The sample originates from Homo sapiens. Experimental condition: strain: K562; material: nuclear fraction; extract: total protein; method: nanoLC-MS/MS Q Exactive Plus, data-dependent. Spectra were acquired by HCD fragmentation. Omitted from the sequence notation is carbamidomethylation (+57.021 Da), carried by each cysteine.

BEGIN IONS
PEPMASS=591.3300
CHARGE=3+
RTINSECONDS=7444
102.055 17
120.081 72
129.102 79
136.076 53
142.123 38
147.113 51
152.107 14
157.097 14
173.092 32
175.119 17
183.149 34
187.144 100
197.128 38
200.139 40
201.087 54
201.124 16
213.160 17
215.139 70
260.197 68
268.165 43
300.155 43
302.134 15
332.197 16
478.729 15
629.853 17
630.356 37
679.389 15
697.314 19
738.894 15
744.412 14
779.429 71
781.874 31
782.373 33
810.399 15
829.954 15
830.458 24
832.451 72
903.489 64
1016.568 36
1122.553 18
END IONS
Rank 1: LTAEVLELAGNASKDLK, firm
Modified residues: none; Chemical formula: C77H134N20O27; Precursor mass error: -2.6 ppm; Explained intensity: 65%; Bond coverage: 9 of 16; Measured neutral mass: 1770.968 Da; Order not shown by the fragments: A3-E4, L6-E7, G10-D15
Matched peaks: 102.06 immonium E, 129.10 y1-H2O, 147.11 y1, 173.09 internal-TA, 187.14 a2, 197.13 b2-H2O, 201.09 internal-AE, 213.16 internal-VL, 215.14 b2, 260.20 y2, 268.17 b3-H2O, 300.16 internal-AEV, 302.13 internal-TAE, 629.85 y12^2, 679.39 y13^2, 779.43 y15^2, 829.95 y16^2, 830.46 y16^2 isotope, 832.45 y8, 903.49 y9, 1016.57 y10